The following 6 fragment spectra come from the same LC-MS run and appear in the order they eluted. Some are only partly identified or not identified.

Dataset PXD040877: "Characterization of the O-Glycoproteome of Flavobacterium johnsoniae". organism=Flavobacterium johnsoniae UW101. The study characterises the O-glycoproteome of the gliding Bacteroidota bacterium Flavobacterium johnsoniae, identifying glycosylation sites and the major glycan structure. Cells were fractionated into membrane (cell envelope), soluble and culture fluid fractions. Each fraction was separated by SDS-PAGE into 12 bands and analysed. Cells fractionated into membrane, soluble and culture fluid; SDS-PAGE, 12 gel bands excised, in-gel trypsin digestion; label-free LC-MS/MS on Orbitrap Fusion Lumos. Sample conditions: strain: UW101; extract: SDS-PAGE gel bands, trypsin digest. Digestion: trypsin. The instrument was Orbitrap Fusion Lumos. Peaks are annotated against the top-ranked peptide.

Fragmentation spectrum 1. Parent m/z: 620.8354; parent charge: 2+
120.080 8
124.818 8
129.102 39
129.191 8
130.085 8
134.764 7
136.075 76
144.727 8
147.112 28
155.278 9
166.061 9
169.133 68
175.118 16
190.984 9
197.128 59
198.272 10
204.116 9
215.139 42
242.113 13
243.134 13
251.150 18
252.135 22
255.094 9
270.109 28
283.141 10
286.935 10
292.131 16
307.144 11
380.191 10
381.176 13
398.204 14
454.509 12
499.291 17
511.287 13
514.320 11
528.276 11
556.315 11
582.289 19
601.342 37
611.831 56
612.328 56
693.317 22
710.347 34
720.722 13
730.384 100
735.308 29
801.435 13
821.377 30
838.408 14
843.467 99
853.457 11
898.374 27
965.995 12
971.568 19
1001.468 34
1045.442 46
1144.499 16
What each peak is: y(1) 175.118; a(2) 242.113; b(2) 270.109; b(3)-H2O 380.191; b(3)-NH3 381.176; b(3) 398.204; b(4) 511.287; y(5) 601.342; precursor-H2O²⁺ 611.831; precursor-NH3²⁺ 612.328; y(6) 730.384; y(7) 843.467; y(8) 971.568
Rank 1: (+26.02)-ENKLENVNVR
How sure: 35%
Close rivals: anything else 65%
Measured neutral mass: 1239.656 Da

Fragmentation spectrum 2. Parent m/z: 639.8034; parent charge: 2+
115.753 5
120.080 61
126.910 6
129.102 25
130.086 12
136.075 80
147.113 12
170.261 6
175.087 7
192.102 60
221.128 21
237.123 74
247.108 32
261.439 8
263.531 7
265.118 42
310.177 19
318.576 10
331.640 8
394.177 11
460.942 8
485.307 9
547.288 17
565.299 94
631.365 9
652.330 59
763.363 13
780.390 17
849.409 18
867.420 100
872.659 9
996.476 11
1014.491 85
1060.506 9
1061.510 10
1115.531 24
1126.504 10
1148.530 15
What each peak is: imm(F) 120.080; y(1)-H2O 129.102; y(1)-NH3 130.086; imm(Y) 136.075; y(1) 147.113; a(2) 237.123; b(2)-H2O 247.108; b(2) 265.118; y(2) 310.177; b(3)-H2O 394.177; y(5)-H2O 547.288; y(5) 565.299; y(6) 652.330; y(7)-NH3 763.363; y(7) 780.390; y(8)-H2O 849.409; y(8) 867.420; y(9)-H2O 996.476; y(9) 1014.491; y(10) 1115.531
Rank 1: YTFSQSPGTYK
How sure: 99%
Share of listed intensity explained: 79%
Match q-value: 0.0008
Measured neutral mass: 1277.592 Da
Specificity: one end was not made by the enzyme

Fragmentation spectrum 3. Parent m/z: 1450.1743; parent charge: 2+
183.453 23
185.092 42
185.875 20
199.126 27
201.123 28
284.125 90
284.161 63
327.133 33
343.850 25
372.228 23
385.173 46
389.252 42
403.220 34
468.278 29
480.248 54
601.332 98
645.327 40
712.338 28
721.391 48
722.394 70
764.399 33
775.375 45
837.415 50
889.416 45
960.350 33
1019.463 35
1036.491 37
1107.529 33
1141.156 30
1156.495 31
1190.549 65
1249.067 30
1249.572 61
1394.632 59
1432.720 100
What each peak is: b(2)-H2O 185.092; PAD internal 284.125; b(3)-H2O 284.161; PDN internal 327.133; y(3)-NH3 372.228; TPAD internal 385.173; y(3) 389.252; b(4) 403.220; y(5) 601.332; PADLTF internal 645.327; y(6) 775.375; y(7) 889.416; y(8)-NH3 1019.463; y(8) 1036.491; y(9) 1107.529; y(22)²⁺ 1249.067; y(22)²⁺ M+1 1249.572; y(12) 1394.632
Rank 1: TTVTPADLTFQNTDTGEAFNC(+71.04)PDNKK
How sure: 40%
Close rivals: anything else 60%
Measured neutral mass: 2898.334 Da

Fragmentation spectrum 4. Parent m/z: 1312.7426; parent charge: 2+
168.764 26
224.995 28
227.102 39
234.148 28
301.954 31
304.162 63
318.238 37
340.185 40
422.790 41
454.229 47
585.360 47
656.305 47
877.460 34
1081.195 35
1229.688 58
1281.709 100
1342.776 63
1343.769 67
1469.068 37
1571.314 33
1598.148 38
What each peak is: IPE internal 340.185; y(5) 585.360; b(11) 1229.688; y(12) 1281.709; b(12) 1342.776; b(12) M+1 1343.769
Rank 1: KVLLQNGDVYVIPEGQTIAPELVK picked at isotope +1
How sure: 60%
Close rivals: anything else 40%
Measured neutral mass: 2623.471 Da (M+1 peak)

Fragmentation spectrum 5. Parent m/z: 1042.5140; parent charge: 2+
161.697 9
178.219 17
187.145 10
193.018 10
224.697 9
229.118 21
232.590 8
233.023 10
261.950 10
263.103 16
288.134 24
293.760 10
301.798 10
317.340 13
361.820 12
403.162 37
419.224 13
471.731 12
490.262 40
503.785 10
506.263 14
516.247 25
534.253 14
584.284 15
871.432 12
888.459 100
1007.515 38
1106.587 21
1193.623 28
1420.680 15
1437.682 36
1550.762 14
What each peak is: b(2) 229.118; DF internal 263.103; y(4) 419.224; y(5) 490.262; a(5) 506.263; b(5)-H2O 516.247; b(5) 534.253; y(8)-H2O 888.459; y(9) 1007.515; y(10) 1106.587; y(11) 1193.623; y(13)-NH3 1420.680; y(13) 1437.682; y(14) 1550.762
Rank 1: IDFGTIDESVTW(+15.99)TIANSAK
How sure: 35%
Close rivals: anything else 65%
Measured neutral mass: 2083.013 Da

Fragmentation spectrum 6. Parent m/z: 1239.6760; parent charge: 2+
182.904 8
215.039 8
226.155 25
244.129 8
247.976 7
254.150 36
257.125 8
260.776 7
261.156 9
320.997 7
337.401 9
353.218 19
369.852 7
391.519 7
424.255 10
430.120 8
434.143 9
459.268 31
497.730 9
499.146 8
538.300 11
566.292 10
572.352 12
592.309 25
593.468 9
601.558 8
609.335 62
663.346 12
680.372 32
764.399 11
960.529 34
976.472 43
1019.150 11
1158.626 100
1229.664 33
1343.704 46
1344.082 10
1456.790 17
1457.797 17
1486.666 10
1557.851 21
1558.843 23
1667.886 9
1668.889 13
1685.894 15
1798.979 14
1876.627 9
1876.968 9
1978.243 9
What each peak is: a(2) 226.155; b(2) 254.150; ANA internal 257.125; b(3) 353.218; b(4) 424.255; y(4) 459.268; b(5) 538.300; y(5) 572.352; b(6)-NH3 592.309; b(6) 609.335; b(7)-NH3 663.346; b(7) 680.372; y(8) 960.529; y(10) 1158.626; y(11) 1229.664; y(12) 1343.704; y(13) 1456.790; y(13) M+1 1457.797; y(14) 1557.851; y(14) M+1 1558.843; y(15)-H2O 1667.886; y(15)-H2O M+1 1668.889; y(15) 1685.894; y(16) 1798.979
Rank 1: (+26.02)-QVVANAALQTLNAPTPQYIGNIR
How sure: 90%
Share of listed intensity explained: 72%
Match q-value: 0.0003
Measured neutral mass: 2477.337 Da